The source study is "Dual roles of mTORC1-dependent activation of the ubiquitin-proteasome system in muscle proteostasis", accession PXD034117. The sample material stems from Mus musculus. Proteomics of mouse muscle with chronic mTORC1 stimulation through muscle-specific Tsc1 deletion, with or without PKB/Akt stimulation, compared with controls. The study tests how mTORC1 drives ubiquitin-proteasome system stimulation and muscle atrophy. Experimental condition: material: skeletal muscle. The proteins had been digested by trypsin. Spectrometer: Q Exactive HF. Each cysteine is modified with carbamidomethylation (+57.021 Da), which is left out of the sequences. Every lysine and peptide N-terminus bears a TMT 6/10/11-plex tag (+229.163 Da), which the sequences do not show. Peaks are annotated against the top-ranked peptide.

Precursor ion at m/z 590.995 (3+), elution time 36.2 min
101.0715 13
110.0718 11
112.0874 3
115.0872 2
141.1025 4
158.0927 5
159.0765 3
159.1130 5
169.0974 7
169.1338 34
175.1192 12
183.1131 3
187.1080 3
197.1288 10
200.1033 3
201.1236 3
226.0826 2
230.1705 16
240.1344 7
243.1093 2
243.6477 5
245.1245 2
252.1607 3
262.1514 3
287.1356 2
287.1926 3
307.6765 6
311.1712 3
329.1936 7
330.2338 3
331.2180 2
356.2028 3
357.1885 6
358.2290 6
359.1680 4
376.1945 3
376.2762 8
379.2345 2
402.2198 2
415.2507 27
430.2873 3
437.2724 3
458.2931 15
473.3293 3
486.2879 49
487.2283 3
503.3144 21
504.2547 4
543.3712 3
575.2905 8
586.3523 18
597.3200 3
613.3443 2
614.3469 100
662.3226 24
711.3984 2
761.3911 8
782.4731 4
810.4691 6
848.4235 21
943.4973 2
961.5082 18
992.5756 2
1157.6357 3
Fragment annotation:
y1 175.1192
y2 262.1514
y3 376.1945
y4 504.2547
y5 575.2905
y6 662.3226
y7 761.3911
y8 848.4235
y9 961.5082
y11 1157.6357
b1 287.1926
b2 358.2290
b3 415.2507
b4 486.2879
b5 614.3469
b6 711.3984
b7 810.4691
y1-NH3 158.0927
y2-NH3 245.1245
y3-NH3 359.1680
y4-NH3 487.2283
y9-H2O 943.4973
b5-NH3 597.3200
b9-H2O 992.5756
a2 330.2338
a4 458.2931
a5 586.3523
a7 782.4731
internal SA 159.0765
internal SV-CO 159.1130
internal SV-H2O 169.0974
internal PV-CO 169.1338
internal LS-H2O 183.1131
internal SV 187.1080
internal PV 197.1288
internal AQ 200.1033
internal LS 201.1236
internal QN 243.1093
internal SAQ 287.1356
Imm-Q 101.0715
Imm-R-NH3 112.0874
tag ion 230.1705
Best hit: GAGAQPVLSVSAQNSR
P(correct): 99%
Modified residues: only the fixed ones; Formula: C71[13C]4H128N23[15N]O25; Intensity explained: 81%; Backbone bonds with an ion: 15 of 15; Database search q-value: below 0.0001; From protein: Proline rich basic protein 1 (Prob1, A0A087WR45); Location: 63-78; Order not shown by the fragments: none